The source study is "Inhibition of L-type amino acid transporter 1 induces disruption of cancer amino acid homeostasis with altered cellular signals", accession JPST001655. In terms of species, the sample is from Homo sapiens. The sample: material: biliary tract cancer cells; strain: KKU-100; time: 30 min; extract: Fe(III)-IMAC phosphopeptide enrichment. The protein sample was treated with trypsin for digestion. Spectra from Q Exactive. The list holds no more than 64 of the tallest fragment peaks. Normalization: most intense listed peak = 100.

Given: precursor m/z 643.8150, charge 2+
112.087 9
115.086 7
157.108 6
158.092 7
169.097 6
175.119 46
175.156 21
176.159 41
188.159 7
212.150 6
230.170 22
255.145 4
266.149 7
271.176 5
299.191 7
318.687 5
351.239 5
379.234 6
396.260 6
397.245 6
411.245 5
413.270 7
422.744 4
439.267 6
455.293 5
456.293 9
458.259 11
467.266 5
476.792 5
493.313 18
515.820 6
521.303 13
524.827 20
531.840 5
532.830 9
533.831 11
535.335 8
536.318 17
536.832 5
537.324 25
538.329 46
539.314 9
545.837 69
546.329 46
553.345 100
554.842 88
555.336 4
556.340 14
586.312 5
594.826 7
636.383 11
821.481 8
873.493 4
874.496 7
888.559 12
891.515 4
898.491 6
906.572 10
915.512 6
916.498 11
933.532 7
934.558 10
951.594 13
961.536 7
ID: (+229.16)-S(+79.97)RT(+79.97)PPAIR
P(correct): 0.99
Modified residues: a TMT 6/10/11-plex tag on the N-terminus, phosphorylation on S1 and phosphorylation on T3
Formula: C46[13C]4H90N15[15N]O19P2
Precursor mass error: +0.5 ppm
Explained intensity: 28%
Cleavages seen: 3 of 7
Source protein: Serine/arginine repetitive matrix protein 2 (SRRM2, Q9UQ35)
Taxon: Homo sapiens
Ion assignments: y1 +R 175.12; y4 +PAI 456.29; y5 +P 553.35; y1-H2O 157.11; y1-NH3 158.09; y2-NH3 271.18; y4-NH3 439.27; y5-NH3 536.32; y6-H3PO4 636.38; b2-H3PO4 455.29; precursor-H3PO4++ 594.83; internal-PPA 266.15; internal-PPAI 379.23; R-NH3 immonium 112.09; tag ion 230.17